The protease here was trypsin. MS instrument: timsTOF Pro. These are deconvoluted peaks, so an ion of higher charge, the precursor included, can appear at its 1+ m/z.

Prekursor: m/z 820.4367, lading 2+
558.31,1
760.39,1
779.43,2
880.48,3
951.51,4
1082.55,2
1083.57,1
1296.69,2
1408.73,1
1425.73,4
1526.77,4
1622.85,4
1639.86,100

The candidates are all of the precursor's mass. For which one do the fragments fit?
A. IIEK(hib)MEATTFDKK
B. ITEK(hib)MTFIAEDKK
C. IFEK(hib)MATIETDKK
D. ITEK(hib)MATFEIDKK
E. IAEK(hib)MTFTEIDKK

D fits best. Matched b and y ion counts: 1 for A, 6 for B, 1 for C, 9 for D and 3 for E.

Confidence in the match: 90%
Matched peaks: 1639.86 (prec), 1425.73 (y11), 1526.77 (y12), 951.51 (y8), 880.48 (y7), 1296.69 (y10), 779.43 (y6), 1082.55 (y9), 760.39 (b6), 558.31 (b4)